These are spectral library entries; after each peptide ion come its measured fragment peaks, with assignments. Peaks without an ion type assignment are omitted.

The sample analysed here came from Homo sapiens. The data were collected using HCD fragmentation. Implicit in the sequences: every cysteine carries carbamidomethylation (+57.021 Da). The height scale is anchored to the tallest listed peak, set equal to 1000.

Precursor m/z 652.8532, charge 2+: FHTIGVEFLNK
110.072[182] (Imm-H)
120.082[305] (Imm-F)
129.103[219] (y1-H2O)
130.087[59] (y1-NH3)
147.114[107] (y1)
157.098[30] (GV internal)
228.135[20] (LN internal)
229.120[18] (VE internal)
239.115[74] (HT internal)
243.147[24] (y2-H2O)
244.129[101] (y2-NH3)
257.140[165] (a2)
261.157[312] (y2)
277.121[19] (EF internal)
285.136[1000] (b2)
368.172[103] (b3-H2O)
374.242[94] (y3)
376.188[16] (VEF internal)
386.184[172] (b3)
433.210[20] (GVEF internal)
481.257[24] (b4-H2O)
521.313[111] (y4)
538.284[19] (b5-H2O)
570.318[137] (y10-H2O^2+)
579.323[55] (y10^2+)
643.850[119] (precursor-H2O^2+)
650.352[83] (y5)
655.359[20] (b6)
749.432[22] (y6)
766.388[51] (b7-H2O)
784.399[92] (b7)
806.443[220] (y7)
902.500[110] (y8-NH3)
913.462[66] (b8-H2O)
919.527[122] (y8)
931.482[48] (b8)
1002.561[54] (y9-H2O)
1003.549[48] (y9-NH3)
1020.579[364] (y9)
1026.541[28] (b9-H2O)
Confidence in the match: confident

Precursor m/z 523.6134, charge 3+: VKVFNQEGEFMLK
120.082[1000] (Imm-F)
129.104[752] (y1-H2O)
130.088[148] (y1-NH3)
147.114[262] (y1)
187.073[67] (EG internal)
219.152[346] (VF-CO internal)
228.173[185] (b2)
243.111[74] (NQ internal)
247.147[59] (VF internal)
251.126[45] (FM-CO internal)
258.111[32] (QE internal)
260.200[230] (y2)
262.122[45] (FN internal)
279.120[62] (FM internal)
327.242[44] (b3)
334.144[184] (GEF internal)
375.244[58] (KVF internal)
391.241[170] (y3)
474.310[60] (b4)
538.312[258] (y4)
724.379[591] (y6)
735.387[66] (y12^2+)
853.424[139] (y7)
Confidence in the match: confident

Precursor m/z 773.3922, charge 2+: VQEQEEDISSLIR
175.119[252] (y1)
200.140[59] (a2)
201.123[67] (IS internal)
211.107[224] (b2-NH3)
228.134[550] (b2)
229.118[41] (DI internal)
230.113[24] (QE-CO internal)
240.098[134] (QE-H2O internal)
241.081[94] (EE-H2O internal)
258.108[187] (QE internal)
259.092[21] (EE internal)
288.203[102] (y2)
339.167[24] (b3-H2O)
357.176[195] (b3)
369.140[123] (EQE-H2O internal)
386.166[25] (QEQ internal)
387.153[45] (EQE internal)
401.288[37] (y3)
485.235[41] (b4)
488.317[96] (y4)
575.351[448] (y5)
586.298[61] (y10-H2O^2+)
596.271[21] (b5-H2O)
614.279[50] (b5)
688.434[285] (y6)
714.852[241] (y12-H2O^2+)
803.460[364] (y7)
932.503[490] (y8)
1043.544[57] (y9-H2O)
1061.548[577] (y9)
1171.585[87] (y10-H2O)
1172.587[196] (y10-NH3)
1189.606[412] (y10)
1300.632[155] (y11-H2O)
1318.648[1000] (y11)
Confidence in the match: confident